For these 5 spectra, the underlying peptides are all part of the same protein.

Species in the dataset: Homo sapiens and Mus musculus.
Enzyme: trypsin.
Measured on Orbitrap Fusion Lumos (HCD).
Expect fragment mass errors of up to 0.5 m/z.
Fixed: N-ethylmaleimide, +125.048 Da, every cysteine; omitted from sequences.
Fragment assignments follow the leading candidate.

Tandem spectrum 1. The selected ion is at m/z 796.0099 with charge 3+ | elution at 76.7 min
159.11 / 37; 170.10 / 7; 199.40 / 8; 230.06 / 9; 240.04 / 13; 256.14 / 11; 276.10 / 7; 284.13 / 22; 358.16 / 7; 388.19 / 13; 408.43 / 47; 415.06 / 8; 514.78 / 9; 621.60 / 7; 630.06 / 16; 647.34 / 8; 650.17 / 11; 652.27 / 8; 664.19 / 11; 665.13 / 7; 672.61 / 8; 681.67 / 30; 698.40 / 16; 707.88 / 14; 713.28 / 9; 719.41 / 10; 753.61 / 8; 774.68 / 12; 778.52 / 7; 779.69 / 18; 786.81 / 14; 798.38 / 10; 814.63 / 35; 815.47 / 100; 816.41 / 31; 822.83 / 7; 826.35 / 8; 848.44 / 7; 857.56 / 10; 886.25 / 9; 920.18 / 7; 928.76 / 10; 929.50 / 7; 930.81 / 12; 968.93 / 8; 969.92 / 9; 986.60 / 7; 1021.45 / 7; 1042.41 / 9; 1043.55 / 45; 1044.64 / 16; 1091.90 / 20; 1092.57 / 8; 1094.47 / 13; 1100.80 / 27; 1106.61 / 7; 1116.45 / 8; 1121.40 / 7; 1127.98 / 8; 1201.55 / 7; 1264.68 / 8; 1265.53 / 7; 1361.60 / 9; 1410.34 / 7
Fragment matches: 815.47 -> y6+, 408.43 -> y6++, 1043.55 -> y8+, 630.06 -> y10++, 814.63 -> y13++, 1100.80 -> y17++, 672.61 -> b10++, 786.81 -> b12++, 1042.41 -> b16++, 1106.61 -> b17++, 798.38 -> y6-NH3+, 920.18 -> y14-H2O++, 284.13 -> b2-NH3+, 388.19 -> a3+, 159.11 -> W immonium, 816.41 -> y6+ isotope, 1044.64 -> y8+ isotope
Suggested sequence: WNDNCPSWNTIDPEERER
Est. probability: 99%
Other possibilities: none in contention

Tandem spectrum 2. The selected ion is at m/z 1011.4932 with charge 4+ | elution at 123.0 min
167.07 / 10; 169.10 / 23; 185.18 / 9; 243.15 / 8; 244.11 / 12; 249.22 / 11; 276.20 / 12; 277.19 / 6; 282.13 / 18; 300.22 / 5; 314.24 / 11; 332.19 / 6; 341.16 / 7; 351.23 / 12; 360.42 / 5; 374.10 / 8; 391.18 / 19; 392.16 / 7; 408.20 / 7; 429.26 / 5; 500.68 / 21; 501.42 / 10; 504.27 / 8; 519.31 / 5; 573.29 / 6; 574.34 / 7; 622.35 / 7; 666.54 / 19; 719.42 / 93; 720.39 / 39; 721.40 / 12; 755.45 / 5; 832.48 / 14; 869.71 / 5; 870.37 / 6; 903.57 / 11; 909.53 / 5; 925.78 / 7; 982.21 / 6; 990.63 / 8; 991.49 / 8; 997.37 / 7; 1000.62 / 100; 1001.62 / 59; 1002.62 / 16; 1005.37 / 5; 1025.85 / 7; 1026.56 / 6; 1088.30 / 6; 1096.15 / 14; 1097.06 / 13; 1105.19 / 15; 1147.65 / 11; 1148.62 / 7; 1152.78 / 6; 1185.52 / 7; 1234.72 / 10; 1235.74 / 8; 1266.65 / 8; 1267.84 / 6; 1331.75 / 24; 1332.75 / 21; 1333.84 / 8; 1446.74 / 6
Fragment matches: 351.23 -> y3+, 622.35 -> y6+, 719.42 -> y7+, 360.42 -> y7++, 832.48 -> y8+, 903.57 -> y9+, 1000.62 -> y10+, 1147.65 -> y11+, 574.34 -> y11++, 1234.72 -> y12+, 1331.75 -> y13+, 666.54 -> y13++, 1446.74 -> y14+, 391.18 -> b3+, 519.31 -> b4+, 997.37 -> b8+, 1266.65 -> b10+, 755.45 -> b12++, 990.63 -> b15++, 1105.19 -> b18++, 276.20 -> y2-H2O+, 374.10 -> b3-NH3+, 1096.15 -> b18-H2O++, 249.22 -> a2+, 720.39 -> y7+ isotope, 1001.62 -> y10+ isotope, 1148.62 -> y11+ isotope, 1235.74 -> y12+ isotope, 1332.75 -> y13+ isotope
Suggested sequence: YLNQDYEALRNECLEAGTLFQDPSFPAIPSALGFK
Est. probability: 99%
Other possibilities: none in contention

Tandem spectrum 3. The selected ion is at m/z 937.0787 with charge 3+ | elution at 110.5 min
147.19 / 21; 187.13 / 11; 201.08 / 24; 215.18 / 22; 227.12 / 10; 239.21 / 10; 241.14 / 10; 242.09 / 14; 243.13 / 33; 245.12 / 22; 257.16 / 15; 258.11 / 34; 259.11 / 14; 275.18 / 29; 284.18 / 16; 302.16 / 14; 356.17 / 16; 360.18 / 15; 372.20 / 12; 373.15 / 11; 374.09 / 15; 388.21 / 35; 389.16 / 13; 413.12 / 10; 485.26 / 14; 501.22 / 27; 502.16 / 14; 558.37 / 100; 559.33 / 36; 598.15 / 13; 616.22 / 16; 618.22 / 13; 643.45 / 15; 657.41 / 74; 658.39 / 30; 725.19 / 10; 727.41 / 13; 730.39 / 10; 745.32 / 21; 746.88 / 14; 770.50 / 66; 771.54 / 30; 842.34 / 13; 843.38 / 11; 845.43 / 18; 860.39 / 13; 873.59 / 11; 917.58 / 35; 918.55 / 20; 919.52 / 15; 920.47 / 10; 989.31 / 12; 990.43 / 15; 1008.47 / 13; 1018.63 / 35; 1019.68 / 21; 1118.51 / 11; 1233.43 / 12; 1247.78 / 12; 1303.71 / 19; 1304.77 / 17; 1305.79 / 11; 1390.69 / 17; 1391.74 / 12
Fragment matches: 147.19 -> y1+, 275.18 -> y2+, 388.21 -> y3+, 558.37 -> y5+, 657.41 -> y6+, 770.50 -> y7+, 917.58 -> y8+, 1018.63 -> y9+, 1303.71 -> y11+, 1390.69 -> y12+, 243.13 -> b2+, 372.20 -> b3+, 501.22 -> b4+, 616.22 -> b5+, 745.32 -> b6+, 860.39 -> b7+, 989.31 -> b8+, 1118.51 -> b9+, 1233.43 -> b10+, 257.16 -> y2-H2O+, 258.11 -> y2-NH3+, 842.34 -> b7-H2O+, 215.18 -> a2+, 559.33 -> y5+ isotope, 658.39 -> y6+ isotope, 771.54 -> y7+ isotope, 918.55 -> y8+ isotope, 1019.68 -> y9+ isotope, 1304.77 -> y11+ isotope, 1391.74 -> y12+ isotope
Suggested sequence: LEEEDEDEEDGESGCTFLVGLIQK
Est. probability: 99%
Other possibilities: none in contention

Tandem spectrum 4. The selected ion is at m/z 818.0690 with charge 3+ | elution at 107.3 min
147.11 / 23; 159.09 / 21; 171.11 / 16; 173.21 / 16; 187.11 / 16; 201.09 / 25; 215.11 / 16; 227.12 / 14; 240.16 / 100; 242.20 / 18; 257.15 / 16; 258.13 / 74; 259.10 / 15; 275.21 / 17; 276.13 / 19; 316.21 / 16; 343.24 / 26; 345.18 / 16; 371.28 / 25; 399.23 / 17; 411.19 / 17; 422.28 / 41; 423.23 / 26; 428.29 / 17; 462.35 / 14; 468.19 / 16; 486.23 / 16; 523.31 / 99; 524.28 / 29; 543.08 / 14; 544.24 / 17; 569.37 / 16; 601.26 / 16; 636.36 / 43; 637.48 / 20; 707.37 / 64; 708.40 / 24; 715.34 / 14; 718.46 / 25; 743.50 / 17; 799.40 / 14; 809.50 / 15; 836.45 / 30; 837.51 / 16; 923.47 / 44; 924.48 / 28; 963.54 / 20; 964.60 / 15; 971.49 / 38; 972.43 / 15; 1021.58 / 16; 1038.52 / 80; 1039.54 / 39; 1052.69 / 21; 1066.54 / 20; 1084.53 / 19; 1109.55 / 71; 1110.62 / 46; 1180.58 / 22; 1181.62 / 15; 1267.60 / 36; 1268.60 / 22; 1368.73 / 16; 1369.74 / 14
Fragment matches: 147.11 -> y1+, 275.21 -> y2+, 422.28 -> y3+, 523.31 -> y4+, 636.36 -> y5+, 707.37 -> y6+, 836.45 -> y7+, 923.47 -> y8+, 462.35 -> y8++, 1038.52 -> y9+, 1109.55 -> y10+, 1180.58 -> y11+, 1267.60 -> y12+, 1368.73 -> y13+, 258.13 -> b3+, 371.28 -> b4+, 428.29 -> b5+, 971.49 -> b9+, 1084.53 -> b10+, 257.15 -> y2-H2O+, 240.16 -> b3-H2O+, 1066.54 -> b10-H2O+, 343.24 -> a4+, 715.34 -> a7+, 524.28 -> y4+ isotope, 637.48 -> y5+ isotope, 708.40 -> y6+ isotope, 837.51 -> y7+ isotope, 924.48 -> y8+ isotope, 972.43 -> b9+ isotope, 1039.54 -> y9+ isotope, 1110.62 -> y10+ isotope, 1181.62 -> y11+ isotope, 1268.60 -> y12+ isotope, 1369.74 -> y13+ isotope
Suggested sequence: GSLLGCSIDITSAADSEAITFQK
Est. probability: 99%
Other possibilities: none in contention

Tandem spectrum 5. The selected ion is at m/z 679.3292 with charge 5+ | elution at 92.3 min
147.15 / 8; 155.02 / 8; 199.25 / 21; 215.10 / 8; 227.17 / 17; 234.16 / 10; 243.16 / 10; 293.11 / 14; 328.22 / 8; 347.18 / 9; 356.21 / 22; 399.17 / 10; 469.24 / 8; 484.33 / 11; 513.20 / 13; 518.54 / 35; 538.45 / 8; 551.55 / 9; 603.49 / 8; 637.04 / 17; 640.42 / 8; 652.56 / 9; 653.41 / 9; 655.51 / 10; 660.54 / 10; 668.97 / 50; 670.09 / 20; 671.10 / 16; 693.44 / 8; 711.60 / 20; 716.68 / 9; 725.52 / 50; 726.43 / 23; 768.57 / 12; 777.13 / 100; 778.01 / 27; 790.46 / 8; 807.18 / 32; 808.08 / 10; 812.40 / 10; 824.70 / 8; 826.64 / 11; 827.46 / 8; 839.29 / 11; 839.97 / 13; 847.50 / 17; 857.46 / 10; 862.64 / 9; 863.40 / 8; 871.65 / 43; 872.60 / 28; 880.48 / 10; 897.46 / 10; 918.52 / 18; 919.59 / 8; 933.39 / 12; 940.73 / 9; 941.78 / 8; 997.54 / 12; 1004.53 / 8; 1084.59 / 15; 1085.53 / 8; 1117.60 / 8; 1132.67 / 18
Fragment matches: 147.15 -> y1+, 234.16 -> y2+, 347.18 -> y3+, 484.33 -> y4+, 711.60 -> y6+, 940.73 -> y8+, 997.54 -> y9+, 1084.59 -> y10+, 777.13 -> y14++, 826.64 -> y15++, 551.55 -> y15+++, 538.45 -> b9++, 1132.67 -> b10+, 640.42 -> b11++, 668.97 -> b12++, 725.52 -> b13++, 807.18 -> b14++, 871.65 -> b15++, 693.44 -> y6-H2O+, 862.64 -> b15-H2O++, 1085.53 -> y10+ isotope
Suggested sequence: KM(ox)GEDM(ox)HTIGFGIYEVPEELSGQTNIHLSK
Est. probability: 99%
Other possibilities: none in contention

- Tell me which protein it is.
  Calpain-2 catalytic subunit (CAPN2, P17655, Homo sapiens).

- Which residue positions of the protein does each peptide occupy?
  YLNQDYEALRNECLEAGTLFQDPSFPAIPSALGFK (27-61), GSLLGCSIDITSAADSEAITFQK (235-257), WNDNCPSWNTIDPEERER (297-314), LEEEDEDEEDGESGCTFLVGLIQK (391-414), KMGEDMHTIGFGIYEVPEELSGQTNIHLSK (421-450).

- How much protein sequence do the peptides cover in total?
  Coverage 19% (130/700 residues).